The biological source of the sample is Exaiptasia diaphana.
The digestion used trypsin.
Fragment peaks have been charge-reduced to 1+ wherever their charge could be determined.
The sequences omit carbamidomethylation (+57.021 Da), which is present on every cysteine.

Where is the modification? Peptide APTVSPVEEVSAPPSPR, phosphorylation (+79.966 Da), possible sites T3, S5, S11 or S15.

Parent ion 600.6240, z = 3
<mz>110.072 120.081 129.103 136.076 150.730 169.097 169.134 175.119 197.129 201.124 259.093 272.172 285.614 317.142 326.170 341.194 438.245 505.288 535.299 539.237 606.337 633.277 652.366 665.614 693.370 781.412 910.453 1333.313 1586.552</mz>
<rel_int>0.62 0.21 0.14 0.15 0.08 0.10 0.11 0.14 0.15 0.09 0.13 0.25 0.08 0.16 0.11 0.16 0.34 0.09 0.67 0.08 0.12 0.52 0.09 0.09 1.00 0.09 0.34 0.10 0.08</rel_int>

The ions y5++ at 317.142 and y5 at 633.277 fit S15 and not S11. For y5++ at 317.142, y5 at 633.277 and b9 at 910.453, S15 gives a match and placement on S5 gives none. Ion evidence (y5++ at 317.142, y5 at 633.277 and b9 at 910.453) fits S15, not T3. The modification is assigned to S15: APTVSPVEEVSAPPS[Phospho]PR.

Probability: 0.99
Annotation:
169.097 → b2
169.134 → int PV-CO
175.119 → y1
197.129 → int PV
201.124 → int TV
259.093 → int EE
272.172 → y2
317.142 → y5++
326.170 → int PVE
341.194 → y3-H3PO4
438.245 → y4-H3PO4
535.299 → y5-H3PO4
606.337 → y6-H3PO4
633.277 → y5
652.366 → b7
693.370 → y7-H3PO4
781.412 → b8
910.453 → b9